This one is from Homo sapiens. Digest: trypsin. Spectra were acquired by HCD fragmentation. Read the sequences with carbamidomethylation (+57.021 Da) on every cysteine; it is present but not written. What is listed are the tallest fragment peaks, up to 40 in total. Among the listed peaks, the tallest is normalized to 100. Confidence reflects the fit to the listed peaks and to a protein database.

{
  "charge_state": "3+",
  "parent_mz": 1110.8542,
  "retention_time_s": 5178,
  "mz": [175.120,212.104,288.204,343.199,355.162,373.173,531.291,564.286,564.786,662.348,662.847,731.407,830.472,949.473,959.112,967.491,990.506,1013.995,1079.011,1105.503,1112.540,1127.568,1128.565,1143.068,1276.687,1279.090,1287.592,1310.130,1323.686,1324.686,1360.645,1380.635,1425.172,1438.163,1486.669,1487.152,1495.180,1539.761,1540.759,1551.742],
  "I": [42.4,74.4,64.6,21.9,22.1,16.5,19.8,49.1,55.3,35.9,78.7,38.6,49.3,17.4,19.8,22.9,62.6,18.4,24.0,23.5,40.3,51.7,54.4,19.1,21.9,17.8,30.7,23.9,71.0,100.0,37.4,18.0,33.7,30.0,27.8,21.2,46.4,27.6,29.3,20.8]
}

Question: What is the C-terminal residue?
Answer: Arginine, i.e. R.

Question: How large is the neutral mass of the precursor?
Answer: Using (m/z − 1.00728) × 3, the mass is 3329.541 Da.

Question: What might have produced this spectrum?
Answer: ASALNNWCEKMEEN[+0.9840]LSEPVHCVSLNEIR
P(correct): 85%

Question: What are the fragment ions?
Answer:
175.120  y1
288.204  y2
531.291  y4
731.407  y6
830.472  y7
990.506  y8
1127.568  y9
564.286  y9²⁺
1323.686  y11
662.348  y11²⁺
1539.761  y13
1079.011  y18²⁺
1287.592  y21²⁺
1380.635  y22²⁺
343.199  b4
1279.090  y21-NH3²⁺
212.104  b3-H2O
564.786  y9²⁺ iso1
1128.565  y9 iso1
1324.686  y11 iso1
1540.759  y13 iso1

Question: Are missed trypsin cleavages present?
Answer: It contains 1, located after K10.